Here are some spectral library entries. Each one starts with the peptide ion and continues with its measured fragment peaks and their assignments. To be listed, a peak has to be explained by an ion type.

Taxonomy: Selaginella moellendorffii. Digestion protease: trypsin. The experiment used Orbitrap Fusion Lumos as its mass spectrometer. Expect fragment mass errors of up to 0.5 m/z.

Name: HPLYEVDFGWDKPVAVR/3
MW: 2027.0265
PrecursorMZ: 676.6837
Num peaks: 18
235.28 45 b2
330.27 88 b3-H2O
541.50 237 y5
542.47 84 y5 M+1
588.19 999 y10(2+)
631.35 464 y16(3+)
645.66 75 y11(2+)
670.84 156 p-H2O(3+)
759.72 55 y13(2+)
784.60 108 y7
785.71 47 y7 M+1
836.63 354 b7-H2O
837.58 134 b7-H2O M+1
841.38 428 y14(2+)
854.62 136 b7
855.66 86 b7 M+1
897.90 690 y15(2+)
946.45 518 y16(2+)
ID confidence: very high

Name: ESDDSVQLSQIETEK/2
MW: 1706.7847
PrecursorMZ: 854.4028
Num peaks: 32
377.30 103 y3
429.24 73 b4-H2O
506.39 194 y4 or a5
516.27 131 b5-H2O
615.42 139 b6-H2O
619.49 160 y5
620.54 53 y5 M+1
633.38 75 b6
743.53 118 b7-H2O
746.78 82 y13(2+)
747.59 312 y6
761.42 124 b7
834.63 999 y7
835.71 466 y7 M+1
874.54 103 b8
875.64 49 b8 M+1
943.66 165 b9-H2O
947.75 636 y8
948.71 205 y8 M+1
961.57 120 b9
1057.81 50 y9-H2O
1075.81 961 y9
1076.80 286 y9 M+1
1089.76 63 b10
1174.90 197 y10
1175.88 64 y10 M+1
1184.84 94 b11-H2O
1185.90 50 b11-H2O M+1
1202.84 141 b11
1203.71 66 b11 M+1
1331.87 100 b12
1332.89 57 b12 M+1
ID confidence: very high